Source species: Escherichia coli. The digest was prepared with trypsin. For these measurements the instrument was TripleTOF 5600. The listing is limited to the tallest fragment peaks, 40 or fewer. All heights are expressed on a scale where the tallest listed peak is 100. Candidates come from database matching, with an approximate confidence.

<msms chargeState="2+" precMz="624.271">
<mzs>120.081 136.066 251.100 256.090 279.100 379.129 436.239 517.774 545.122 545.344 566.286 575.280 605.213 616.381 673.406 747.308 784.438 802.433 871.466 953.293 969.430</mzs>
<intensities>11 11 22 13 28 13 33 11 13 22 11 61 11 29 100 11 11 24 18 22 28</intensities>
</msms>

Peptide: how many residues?
Its length is 11 residues.

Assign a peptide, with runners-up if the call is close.
- DYS[+79.9663]EGASGLLR: 0.99

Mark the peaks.
- 673.41: y7
- 575.28: p-H3PO4++
- 436.24: y9-H3PO4++
- 616.38: y6
- 279.10: b2
- 969.43: y9
- 802.43: y8
- 251.10: a2
- 545.34: y5
- 871.47: y9-H3PO4
- 517.77: y10-H3PO4++
- 605.21: b6-H3PO4
- 784.44: y8-H2O

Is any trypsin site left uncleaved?
Zero missed sites.

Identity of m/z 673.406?
Ion: y7. m/z: 673.406. Corresponds to the last 7 residues (GASGLLR), charge 1+.

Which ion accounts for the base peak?
m/z 673.406 corresponds to y7, i.e. the last 7 residues (GASGLLR), charge 1+.

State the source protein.
Z-ring associated protein G (zapG, P0ADW5), residues 116 to 126.